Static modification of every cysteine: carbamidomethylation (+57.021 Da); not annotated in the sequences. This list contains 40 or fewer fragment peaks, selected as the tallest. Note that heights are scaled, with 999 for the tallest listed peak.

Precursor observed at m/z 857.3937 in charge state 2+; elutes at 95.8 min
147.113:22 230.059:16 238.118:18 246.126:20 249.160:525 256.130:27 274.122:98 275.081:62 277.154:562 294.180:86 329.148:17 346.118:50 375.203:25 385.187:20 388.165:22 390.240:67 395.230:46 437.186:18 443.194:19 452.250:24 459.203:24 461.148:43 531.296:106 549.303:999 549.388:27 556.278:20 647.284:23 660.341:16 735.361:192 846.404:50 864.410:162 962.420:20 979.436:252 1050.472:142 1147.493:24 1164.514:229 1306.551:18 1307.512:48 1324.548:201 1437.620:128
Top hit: YLLCNADEGEPGTFK
Probability: 99%
Mods: only the fixed ones
Calculated mass: 1712.7716 Da
Error: +0.7 ppm
Cleavages seen: 10 of 14
Residues the ladder does not order: Y1-L2, A6-D7, E8-E10
Peaks accounted for: y_1 147.113 | internal PGT-H2O 238.118 | internal LC-CO 246.126 | a_2 249.160 | internal PGT 256.130 | internal LC 274.122 | internal CN 275.081 | b_2 277.154 | y_2 294.180 | internal CNA 346.118 | internal LCN 388.165 | b_3 390.240 | y_3 395.230 | y_4 452.250 | internal LCNA 459.203 | internal CNAD 461.148 | y_5-H2O 531.296 | y_5 549.303 | b_5-NH3 647.284 | y_6-H2O 660.341 | y_8-H2O 846.404 | y_8 864.410 | y_10 1050.472 | y_11 1164.514 | y_12-NH3 1307.512 | y_12 1324.548 | y_13 1437.620

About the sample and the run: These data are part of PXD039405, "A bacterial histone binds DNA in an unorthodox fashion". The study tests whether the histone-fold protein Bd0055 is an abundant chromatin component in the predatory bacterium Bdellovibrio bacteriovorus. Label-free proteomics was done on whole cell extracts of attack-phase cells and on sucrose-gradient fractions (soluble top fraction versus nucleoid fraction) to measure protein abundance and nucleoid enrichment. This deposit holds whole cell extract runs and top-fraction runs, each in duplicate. Recorded for this sample: organism: Bdellovibrio bacteriovorus; material: cells; extract: whole cell extract; method: Q Exactive, HCD, 120 min gradient. Enzymatic digestion was performed using trypsin. Note that fragmentation was by HCD.